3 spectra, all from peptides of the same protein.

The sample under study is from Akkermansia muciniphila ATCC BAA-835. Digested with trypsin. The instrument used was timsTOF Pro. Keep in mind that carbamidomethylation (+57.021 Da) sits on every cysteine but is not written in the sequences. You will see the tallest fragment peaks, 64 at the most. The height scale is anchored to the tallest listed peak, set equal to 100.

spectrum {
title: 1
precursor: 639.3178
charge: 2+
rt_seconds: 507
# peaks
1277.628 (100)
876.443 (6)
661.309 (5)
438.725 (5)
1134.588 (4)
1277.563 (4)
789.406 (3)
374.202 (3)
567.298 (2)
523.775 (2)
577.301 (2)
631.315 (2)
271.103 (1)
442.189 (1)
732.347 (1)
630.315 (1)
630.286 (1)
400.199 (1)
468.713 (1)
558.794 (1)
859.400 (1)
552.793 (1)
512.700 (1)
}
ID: GSSGLSKDEIER (prob. 99%)
Fragment assignments: 271.103 is b4-H2O; 438.725 is y7++; 523.775 is y9++; 567.298 is y10++; 630.315 is p-H2O++; 661.309 is y5; 732.347 is b8; 789.406 is y6; 859.400 is y7-NH3; 876.443 is y7; 1277.628 is p

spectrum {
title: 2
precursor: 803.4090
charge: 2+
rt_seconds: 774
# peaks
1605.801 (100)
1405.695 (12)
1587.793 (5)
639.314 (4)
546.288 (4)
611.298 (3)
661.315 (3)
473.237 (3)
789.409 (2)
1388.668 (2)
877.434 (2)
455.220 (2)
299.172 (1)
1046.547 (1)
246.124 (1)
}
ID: SIQGSSGLSKDEIER (prob. 99%)
Fragment assignments: 299.172 is int. IQG; 455.220 is b5-H2O; 473.237 is b5; 546.288 is y4; 639.314 is y12++; 661.315 is y5; 789.409 is y6; 1046.547 is y9; 1388.668 is y13-NH3; 1405.695 is y13; 1605.801 is p

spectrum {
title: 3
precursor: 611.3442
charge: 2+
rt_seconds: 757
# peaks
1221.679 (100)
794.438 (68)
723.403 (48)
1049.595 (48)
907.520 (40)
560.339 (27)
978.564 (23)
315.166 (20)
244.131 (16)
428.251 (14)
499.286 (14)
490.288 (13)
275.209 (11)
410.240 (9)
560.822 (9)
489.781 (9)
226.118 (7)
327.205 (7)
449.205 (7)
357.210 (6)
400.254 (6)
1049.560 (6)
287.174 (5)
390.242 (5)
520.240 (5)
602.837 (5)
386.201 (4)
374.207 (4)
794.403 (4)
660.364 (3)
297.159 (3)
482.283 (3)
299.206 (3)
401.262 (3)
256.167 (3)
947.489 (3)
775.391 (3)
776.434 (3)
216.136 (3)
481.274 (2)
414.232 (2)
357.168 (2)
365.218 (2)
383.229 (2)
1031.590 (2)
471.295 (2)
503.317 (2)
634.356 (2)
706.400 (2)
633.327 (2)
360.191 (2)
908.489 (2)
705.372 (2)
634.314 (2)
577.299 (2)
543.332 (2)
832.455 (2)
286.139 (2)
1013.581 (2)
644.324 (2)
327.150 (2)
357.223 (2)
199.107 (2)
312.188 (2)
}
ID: TAAALAYGLDKK (prob. 99%)
Fragment assignments: 216.136 is a3; 226.118 is b3-H2O; 244.131 is b3; 256.167 is int. AAL; 275.209 is y2; 286.139 is int. GLD; 297.159 is b4-H2O; 315.166 is b4; 357.210 is int. LDK; 390.242 is y3; 400.254 is a5; 410.240 is b5-H2O; 414.232 is int. GLDK; 428.251 is b5; 449.205 is int. YGLD; 471.295 is a6; 481.274 is b6-H2O; 489.781 is y9++; 499.286 is b6; 503.317 is y4; 560.339 is y5; 560.822 is y11++; 602.837 is p-NH3++; 723.403 is y6; 776.434 is y7-H2O; 794.438 is y7; 832.455 is b9; 907.520 is y8; 947.489 is b10; 978.564 is y9; 1031.590 is y10-H2O; 1049.595 is y10; 1221.679 is p

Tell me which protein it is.
Chaperone protein DnaK (dnaK, B2UKV6).

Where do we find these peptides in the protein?
TAAALAYGLDKK (175-186), SIQGSSGLSKDEIER (497-511), GSSGLSKDEIER (500-511).

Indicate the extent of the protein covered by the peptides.
They cover 27 of 642 residues (4%).